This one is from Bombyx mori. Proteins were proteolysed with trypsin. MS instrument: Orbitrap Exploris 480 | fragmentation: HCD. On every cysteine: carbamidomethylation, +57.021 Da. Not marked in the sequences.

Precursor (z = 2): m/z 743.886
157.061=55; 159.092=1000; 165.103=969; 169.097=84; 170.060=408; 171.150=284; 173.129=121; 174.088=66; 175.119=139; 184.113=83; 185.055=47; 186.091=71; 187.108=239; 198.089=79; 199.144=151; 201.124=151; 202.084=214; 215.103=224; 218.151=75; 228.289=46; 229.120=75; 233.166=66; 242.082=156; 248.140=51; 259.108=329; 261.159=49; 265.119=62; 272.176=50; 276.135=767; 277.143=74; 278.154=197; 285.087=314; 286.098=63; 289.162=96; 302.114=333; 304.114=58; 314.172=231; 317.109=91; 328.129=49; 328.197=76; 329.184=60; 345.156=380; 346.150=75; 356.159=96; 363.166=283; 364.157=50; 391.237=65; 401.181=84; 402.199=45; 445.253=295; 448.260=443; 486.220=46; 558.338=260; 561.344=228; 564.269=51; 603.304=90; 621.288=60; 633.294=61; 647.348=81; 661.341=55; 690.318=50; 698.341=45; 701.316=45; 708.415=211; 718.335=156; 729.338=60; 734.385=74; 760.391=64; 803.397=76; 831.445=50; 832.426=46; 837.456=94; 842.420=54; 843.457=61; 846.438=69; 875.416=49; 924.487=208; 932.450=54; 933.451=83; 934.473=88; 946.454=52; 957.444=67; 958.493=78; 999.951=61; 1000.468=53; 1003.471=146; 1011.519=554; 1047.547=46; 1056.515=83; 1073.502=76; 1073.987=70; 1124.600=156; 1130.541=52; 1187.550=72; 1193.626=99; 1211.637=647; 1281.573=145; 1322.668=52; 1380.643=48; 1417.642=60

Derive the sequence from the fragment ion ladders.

The precursor ion (m/z 743.886, charge 2+) has a neutral mass of 1485.757 Da.

Take water plus a proton (19.018) as the start and read the y series from the C-terminus:
y2 278.154: +259.136 = a gap that may be K + M (this step gives no order)
y3 391.237: +113.083 = L/I
y4 448.260: +57.023 = G
y5 561.344: +113.084 = L/I
y6 708.415: +147.071 = F
y7 837.456: +129.041 = E
y8 924.487: +87.031 = S
y9 1011.519: +87.032 = S
y10 1124.600: +113.081 = L/I
y11 1211.637: +87.037 = S
From the last y ion to the whole peptide (MH+): 275.13 = a gap that may be F + Q, or K + M(+15.99) (this step gives no order)

Reading the b ions from the N-terminus, with a proton (1.007) as the start:
b2 276.135: +275.128 = a gap that may be F + Q, or K + M(+15.99) (this step gives no order)
b3 363.166: +87.031 = S

Combined: [275.128]SLSSEFLGL[259.136]. These steps give only the mass of each gap. Any L could be I.

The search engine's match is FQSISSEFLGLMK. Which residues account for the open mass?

FQ accounts for the 275.128 gap (calc. 275.127).
MK accounts for the 259.136 gap (calc. 259.135).
Total: 1485.754 Da calculated, 1485.757 Da from the precursor.

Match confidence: very strong, 99%
Peaks accounted for:
- 276.135: b(2)
- 1211.637: y(11)
- 1011.519: y(9)
- 448.260: y(4)
- 345.156: b(3)-H2O
- 259.108: b(2)-NH3
- 363.166: b(3)
- 561.344: y(5)
- 708.415: y(6)
- 924.487: y(8)
- 278.154: y(2)
- 1124.600: y(10)
- 1193.626: y(11)-H2O
- 837.456: y(7)
- 391.237: y(3)
- 633.294: b(6)-NH3
- 329.184: int(QSI)
- 304.114: int(SSE)
- 661.341: y(12)-H2O++
- 248.140: a(2)
Probable second peptide in the scan: WDVVVDLFFYRDPEESEKDEQQAK, charge 4, m/z 743.86; its peaks: y(2) 218.151, b(2) 302.114, b(3) 401.181, y(6) 718.335, y(7) 846.438, y(12) 1417.642